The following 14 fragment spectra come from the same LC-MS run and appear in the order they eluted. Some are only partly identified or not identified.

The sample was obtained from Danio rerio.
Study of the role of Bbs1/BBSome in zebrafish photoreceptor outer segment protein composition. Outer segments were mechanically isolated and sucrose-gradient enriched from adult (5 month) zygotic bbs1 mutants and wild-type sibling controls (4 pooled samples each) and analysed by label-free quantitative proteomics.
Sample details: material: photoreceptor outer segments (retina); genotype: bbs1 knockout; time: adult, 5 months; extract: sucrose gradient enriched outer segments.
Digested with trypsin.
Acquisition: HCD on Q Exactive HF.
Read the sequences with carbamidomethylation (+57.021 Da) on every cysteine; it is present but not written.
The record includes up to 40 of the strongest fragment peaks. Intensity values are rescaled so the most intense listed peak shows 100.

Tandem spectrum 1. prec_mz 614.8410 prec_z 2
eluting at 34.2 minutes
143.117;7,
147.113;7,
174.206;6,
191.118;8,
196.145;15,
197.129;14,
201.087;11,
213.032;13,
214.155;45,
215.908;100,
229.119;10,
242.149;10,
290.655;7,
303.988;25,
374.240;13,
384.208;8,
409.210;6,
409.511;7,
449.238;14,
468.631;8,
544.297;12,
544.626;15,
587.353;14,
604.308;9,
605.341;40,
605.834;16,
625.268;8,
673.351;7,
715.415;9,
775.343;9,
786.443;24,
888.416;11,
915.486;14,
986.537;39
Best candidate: QIAEAQNVGGIK isolated at M+1
Posterior probability: 0.99
Lower-ranked matches: n/a
Labelled peaks: 147.113 y1; 374.240 y4; 587.353 y6; 715.415 y7; 786.443 y8; 915.486 y9; 986.537 y10; 242.149 b2; 449.238 y9-H2O++; 214.155 a2; 605.341 prec-H2O++; 605.834 prec-NH3++; 201.087 int AE

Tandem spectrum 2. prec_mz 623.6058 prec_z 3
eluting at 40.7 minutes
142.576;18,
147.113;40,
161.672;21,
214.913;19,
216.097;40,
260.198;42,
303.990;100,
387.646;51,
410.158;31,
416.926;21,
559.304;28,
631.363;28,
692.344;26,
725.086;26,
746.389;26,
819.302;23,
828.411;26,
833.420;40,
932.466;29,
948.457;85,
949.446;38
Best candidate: AM[Oxidation]HDYNATDSDELELK isolated at M+1
Posterior probability: 0.90
Lower-ranked matches: n/a
Labelled peaks: 147.113 y1; 260.198 y2; 631.363 y5; 746.389 y6; 833.420 y7; 948.457 y8; 819.302 b7; 410.158 b7++

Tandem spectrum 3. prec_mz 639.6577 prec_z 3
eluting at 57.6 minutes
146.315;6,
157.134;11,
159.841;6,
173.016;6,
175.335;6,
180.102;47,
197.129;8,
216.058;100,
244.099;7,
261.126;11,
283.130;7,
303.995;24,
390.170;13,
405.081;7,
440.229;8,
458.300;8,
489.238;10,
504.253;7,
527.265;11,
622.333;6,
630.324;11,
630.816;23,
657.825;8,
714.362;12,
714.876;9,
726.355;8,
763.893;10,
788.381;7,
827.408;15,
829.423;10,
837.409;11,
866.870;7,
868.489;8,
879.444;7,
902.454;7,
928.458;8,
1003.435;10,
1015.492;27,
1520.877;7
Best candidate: IM[Oxidation]EVIDAISTTAQSHQR isolated at M+1
Posterior probability: 0.99
Lower-ranked matches: n/a
Labelled peaks: 440.229 y3; 527.265 y4; 726.355 y6; 827.408 y7; 928.458 y8; 1015.492 y9; 657.825 y12++; 714.362 y13++; 763.893 y14++; 261.126 b2; 390.170 b3; 489.238 b4; 788.381 b7; 197.129 b2-CH4SO

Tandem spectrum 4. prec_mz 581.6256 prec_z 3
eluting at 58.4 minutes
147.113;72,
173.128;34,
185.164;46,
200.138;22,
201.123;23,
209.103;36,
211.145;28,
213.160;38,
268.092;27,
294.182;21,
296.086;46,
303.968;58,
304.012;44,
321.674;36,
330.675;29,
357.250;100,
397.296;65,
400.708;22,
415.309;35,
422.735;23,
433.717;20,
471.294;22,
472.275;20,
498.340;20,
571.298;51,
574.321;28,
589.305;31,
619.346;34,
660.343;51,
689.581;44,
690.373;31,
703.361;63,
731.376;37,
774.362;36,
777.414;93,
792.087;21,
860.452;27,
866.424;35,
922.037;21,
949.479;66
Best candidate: HAPPVSAASM[Oxidation]SAFDPLK isolated at M+1
Posterior probability: 0.99
Lower-ranked matches: n/a
Labelled peaks: 147.113 y1; 357.250 y3; 472.275 y4; 619.346 y5; 690.373 y6; 777.414 y7; 209.103 b2; 589.305 b6; 660.343 b7; 330.675 b7++; 731.376 b8; 860.452 y8-CH4SO; 571.298 b6-H2O; 321.674 b7-H2O++; 400.708 b9-H2O++; 211.145 int PL; 294.182 int PPV

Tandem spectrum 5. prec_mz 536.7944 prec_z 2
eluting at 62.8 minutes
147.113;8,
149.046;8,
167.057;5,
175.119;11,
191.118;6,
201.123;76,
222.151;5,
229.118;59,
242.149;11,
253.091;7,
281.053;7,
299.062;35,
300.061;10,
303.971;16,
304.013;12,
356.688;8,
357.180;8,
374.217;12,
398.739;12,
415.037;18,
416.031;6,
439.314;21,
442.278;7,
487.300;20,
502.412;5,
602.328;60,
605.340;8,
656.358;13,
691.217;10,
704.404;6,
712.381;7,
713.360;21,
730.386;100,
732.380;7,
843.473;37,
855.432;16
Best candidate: DLIQDIQAR isolated at M+1
Posterior probability: 0.99
Lower-ranked matches: n/a
Labelled peaks: 175.119 y1; 374.217 y3; 487.300 y4; 602.328 y5; 730.386 y6; 843.473 y7; 229.118 b2; 712.381 y6-H2O; 713.360 y6-NH3; 356.688 y6-H2O++; 357.180 y6-NH3++; 201.123 a2; 242.149 int IQ

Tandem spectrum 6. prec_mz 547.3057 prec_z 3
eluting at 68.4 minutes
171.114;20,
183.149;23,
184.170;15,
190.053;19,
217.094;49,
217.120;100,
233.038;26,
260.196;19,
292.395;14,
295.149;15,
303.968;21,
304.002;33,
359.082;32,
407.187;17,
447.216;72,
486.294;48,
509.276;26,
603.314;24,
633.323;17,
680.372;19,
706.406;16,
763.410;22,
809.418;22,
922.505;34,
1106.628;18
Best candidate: LPTGYAIIEGHPELK isolated at M+2
Posterior probability: 0.99
Lower-ranked matches: n/a
Labelled peaks: 260.196 y2; 486.294 y4; 680.372 y6; 809.418 y7; 922.505 y8; 1106.628 y10; 603.314 b6; 183.149 a2

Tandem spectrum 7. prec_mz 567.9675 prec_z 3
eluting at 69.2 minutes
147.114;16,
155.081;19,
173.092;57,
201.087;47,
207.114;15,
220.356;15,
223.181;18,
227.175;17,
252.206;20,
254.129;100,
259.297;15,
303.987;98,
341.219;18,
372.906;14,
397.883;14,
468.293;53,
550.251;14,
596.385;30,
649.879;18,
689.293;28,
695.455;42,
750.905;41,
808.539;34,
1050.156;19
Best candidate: AEDSFEDVIVKPPVR isolated at M+1
Posterior probability: 0.90
Lower-ranked matches: n/a
Labelled peaks: 468.293 y4; 596.385 y5; 695.455 y6; 808.539 y7; 649.879 y11++; 750.905 y13++; 201.087 b2; 173.092 a2

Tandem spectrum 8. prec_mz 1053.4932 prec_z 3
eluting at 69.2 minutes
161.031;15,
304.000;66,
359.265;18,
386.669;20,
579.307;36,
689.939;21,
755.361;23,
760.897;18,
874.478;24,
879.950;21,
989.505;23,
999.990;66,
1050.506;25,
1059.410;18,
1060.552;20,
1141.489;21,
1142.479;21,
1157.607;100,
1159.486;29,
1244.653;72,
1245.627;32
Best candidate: GGN[Deamidated]GNTSPSGDITPGSPSTDISPADGEETVVLK isolated at M+1
Posterior probability: 0.75
Lower-ranked matches: GGNGN[Deamidated]TSPSGDITPGSPSTDISPADGEETVVLK isolated at M+1 (confidence 0.15)
Labelled peaks (top candidate): 359.265 y3; 874.478 y8; 989.505 y9; 1060.552 y10; 1157.607 y11; 579.307 y11++; 1244.653 y12; 999.990 y20++; 1050.506 y21++; 1159.486 b13; 1141.489 b13-H2O; 1142.479 b13-NH3

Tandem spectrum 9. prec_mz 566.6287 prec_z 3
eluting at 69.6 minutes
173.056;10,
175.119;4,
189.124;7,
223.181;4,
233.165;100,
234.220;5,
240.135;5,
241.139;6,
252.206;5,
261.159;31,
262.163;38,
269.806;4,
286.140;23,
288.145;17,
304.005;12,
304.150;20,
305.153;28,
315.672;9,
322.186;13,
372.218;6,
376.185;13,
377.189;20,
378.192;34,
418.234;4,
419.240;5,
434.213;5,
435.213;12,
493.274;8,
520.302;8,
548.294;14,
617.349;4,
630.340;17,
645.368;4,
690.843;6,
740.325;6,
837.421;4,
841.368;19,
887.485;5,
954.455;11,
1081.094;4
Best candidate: HLLEHIITSSEDFR isolated at M+1
Posterior probability: 0.99
Lower-ranked matches: n/a
Labelled peaks: 175.119 y1; 322.186 y2; 740.325 y6; 841.368 y7; 954.455 y8; 493.274 b4; 630.340 b5; 315.672 b5++; 372.218 b6++

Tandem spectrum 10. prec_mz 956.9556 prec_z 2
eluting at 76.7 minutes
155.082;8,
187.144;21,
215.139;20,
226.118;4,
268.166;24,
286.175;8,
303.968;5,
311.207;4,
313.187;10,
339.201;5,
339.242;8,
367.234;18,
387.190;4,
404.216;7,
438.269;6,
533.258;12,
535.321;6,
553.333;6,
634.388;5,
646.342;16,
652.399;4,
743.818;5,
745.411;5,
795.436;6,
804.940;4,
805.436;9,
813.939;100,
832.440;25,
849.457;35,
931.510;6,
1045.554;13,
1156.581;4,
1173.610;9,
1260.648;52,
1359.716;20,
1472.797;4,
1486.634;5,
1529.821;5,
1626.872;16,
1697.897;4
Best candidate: no peptide assigned

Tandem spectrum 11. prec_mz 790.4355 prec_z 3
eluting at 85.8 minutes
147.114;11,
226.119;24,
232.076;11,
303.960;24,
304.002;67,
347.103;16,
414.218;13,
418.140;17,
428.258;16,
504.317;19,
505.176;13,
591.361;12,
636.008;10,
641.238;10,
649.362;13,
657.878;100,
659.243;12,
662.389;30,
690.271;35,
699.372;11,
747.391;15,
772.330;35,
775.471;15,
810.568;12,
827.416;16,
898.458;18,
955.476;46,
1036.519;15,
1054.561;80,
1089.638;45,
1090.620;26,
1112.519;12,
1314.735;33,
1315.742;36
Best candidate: KVENEVQAGVPQGGSLLASPFLK isolated at M+1
Posterior probability: 0.99
Lower-ranked matches: n/a
Labelled peaks: 147.114 y1; 504.317 y4; 591.361 y5; 662.389 y6; 775.471 y7; 1089.638 y11; 1314.735 y13; 657.878 y13++; 699.372 b6; 827.416 b7; 414.218 b7++; 898.458 b8; 955.476 b9; 1054.561 b10; 649.362 y13-NH3++; 226.119 int PQ; 1315.742 y13 M+1

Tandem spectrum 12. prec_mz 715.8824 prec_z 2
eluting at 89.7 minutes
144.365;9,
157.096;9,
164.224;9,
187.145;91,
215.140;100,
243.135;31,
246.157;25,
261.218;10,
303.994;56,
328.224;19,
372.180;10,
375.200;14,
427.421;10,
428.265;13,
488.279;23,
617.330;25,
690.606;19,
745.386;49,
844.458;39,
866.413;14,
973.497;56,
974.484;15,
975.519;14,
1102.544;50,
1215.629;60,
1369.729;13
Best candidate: TLLEEVQELEAR isolated at M+1
Posterior probability: 0.99
Lower-ranked matches: n/a
Labelled peaks: 246.157 y2; 375.200 y3; 488.279 y4; 617.330 y5; 745.386 y6; 844.458 y7; 973.497 y8; 1102.544 y9; 1215.629 y10; 215.140 b2; 328.224 b3; 187.145 a2; 243.135 int LE; 372.180 int LEE

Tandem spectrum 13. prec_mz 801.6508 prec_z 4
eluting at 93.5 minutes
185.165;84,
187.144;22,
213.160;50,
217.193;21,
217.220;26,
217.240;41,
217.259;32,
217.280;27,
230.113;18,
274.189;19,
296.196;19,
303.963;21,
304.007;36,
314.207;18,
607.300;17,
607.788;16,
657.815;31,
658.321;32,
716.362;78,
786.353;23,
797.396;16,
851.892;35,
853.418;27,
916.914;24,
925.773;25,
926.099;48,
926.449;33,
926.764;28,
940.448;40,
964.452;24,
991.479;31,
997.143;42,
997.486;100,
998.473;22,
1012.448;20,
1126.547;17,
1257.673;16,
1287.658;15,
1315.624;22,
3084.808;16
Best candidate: VLTLSDRPLDFLEMEQTSSVSHPSEEVR isolated at M+2
Posterior probability: 0.90
Lower-ranked matches: n/a
Labelled peaks: 274.189 y2; 716.362 y6; 853.418 y7; 940.448 y8; 1126.547 y10; 607.300 y11++; 657.815 y12++; 786.353 y14++; 851.892 y15++; 925.773 y24+++; 997.143 y26+++; 213.160 b2; 314.207 b3; 1257.673 b11; 964.452 y17-NH3++; 296.196 b3-H2O; 185.165 a2; 230.113 int QT; 658.321 y12++ M+1; 926.099 y24+++ M+1; 997.486 y26+++ M+1

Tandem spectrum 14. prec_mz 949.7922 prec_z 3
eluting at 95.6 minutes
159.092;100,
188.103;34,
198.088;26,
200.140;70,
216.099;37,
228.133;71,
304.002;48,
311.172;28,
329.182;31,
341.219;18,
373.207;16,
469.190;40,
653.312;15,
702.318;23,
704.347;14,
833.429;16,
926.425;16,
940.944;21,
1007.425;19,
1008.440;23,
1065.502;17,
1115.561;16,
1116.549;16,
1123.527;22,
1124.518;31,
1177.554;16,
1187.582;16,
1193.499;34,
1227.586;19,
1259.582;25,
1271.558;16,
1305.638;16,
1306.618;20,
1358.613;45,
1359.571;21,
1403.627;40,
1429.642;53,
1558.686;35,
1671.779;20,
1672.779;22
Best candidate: NTIFQLM[Oxidation]IHTLDPLGEGDDQSEQTK isolated at M+1
Posterior probability: 0.90
Lower-ranked matches: n/a
Labelled peaks: 1007.425 y9; 1193.499 y11; 1403.627 y13; 702.318 y13++; 1065.502 y19++; 1259.582 y22++; 216.099 b2; 329.182 b3; 926.425 y17-H2O++; 1177.554 y21-NH3++; 1227.586 y22-CH4SO++; 198.088 b2-H2O; 311.172 b3-H2O; 188.103 a2